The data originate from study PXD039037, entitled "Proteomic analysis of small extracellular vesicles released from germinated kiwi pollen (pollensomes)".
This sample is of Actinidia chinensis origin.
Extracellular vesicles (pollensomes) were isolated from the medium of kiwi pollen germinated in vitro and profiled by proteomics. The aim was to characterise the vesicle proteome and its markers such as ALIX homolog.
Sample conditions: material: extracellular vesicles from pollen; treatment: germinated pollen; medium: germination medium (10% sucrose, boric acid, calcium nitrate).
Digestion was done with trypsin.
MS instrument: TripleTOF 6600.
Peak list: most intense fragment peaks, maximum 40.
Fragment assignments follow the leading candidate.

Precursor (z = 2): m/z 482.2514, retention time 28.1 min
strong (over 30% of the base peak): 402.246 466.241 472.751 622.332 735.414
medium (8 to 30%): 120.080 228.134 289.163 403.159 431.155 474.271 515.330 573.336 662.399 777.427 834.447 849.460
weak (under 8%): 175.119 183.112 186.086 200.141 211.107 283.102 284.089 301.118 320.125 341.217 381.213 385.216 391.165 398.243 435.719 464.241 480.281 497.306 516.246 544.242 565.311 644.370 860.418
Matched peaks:
imm F 120.080
y1 175.119
b3 320.125
b4 391.165
y4 474.271
y5 573.336
y6 644.370
Suggested sequence: GDFAVEIGR
How sure: very likely
PTMs: none; Elemental formula: C42H66N12O14; Error: +6.3 ppm; Organism: Actinidia chinensis; Neutral mass: 962.488 Da; Residues whose order the peaks leave open: G1-F3, E6-G8